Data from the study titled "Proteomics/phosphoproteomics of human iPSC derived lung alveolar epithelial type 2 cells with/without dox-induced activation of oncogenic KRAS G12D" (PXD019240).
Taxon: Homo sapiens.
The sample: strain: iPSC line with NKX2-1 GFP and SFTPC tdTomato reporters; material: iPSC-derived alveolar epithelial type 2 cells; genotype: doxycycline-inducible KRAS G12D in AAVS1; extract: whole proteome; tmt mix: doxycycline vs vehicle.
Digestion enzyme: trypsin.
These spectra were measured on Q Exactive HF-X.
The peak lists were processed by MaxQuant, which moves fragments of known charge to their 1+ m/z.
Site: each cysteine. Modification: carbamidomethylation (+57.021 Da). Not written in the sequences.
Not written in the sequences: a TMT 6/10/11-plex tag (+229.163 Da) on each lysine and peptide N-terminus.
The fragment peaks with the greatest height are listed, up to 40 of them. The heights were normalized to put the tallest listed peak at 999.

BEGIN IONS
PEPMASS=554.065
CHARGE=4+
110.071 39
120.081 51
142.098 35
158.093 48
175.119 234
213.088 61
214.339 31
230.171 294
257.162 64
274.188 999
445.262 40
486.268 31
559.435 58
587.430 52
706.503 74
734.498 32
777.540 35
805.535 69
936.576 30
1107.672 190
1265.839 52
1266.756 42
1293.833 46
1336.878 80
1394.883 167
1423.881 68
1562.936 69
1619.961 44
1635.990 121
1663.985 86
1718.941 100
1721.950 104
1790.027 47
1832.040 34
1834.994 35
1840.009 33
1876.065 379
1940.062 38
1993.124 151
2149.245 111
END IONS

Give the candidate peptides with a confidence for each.
KFAMKEM[Oxidation]GTPDVR
Reliability: 98%
Alternatives: n/a

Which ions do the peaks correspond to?
m/z 175.12: y1
m/z 274.19: y2
m/z 486.27: y4
m/z 587.43: b1
m/z 734.50: b2
m/z 805.54: b3
m/z 936.58: b4
m/z 1293.83: b5
m/z 1940.06: b11
m/z 158.09: y1-NH3
m/z 257.16: y2-NH3
m/z 1562.94: b8-CH4SO
m/z 1663.99: b9-CH4SO
m/z 1876.07: b11-CH4SO
m/z 559.44: a1
m/z 706.50: a2
m/z 777.54: a3
m/z 1265.84: a5
m/z 213.09: int. PD
m/z 120.08: imm(F)
m/z 230.17: tag ion

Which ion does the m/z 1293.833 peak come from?
The signal at m/z 1293.833 is annotated b5: the first 5 residues (KFAMK), charge 1+.

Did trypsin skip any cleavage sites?
Missed cleavages: 2; C-terminal to K1 and K5.

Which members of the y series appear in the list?
y1, y2 and y4.

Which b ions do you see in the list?
b1, b2, b3, b4, b5 and b11.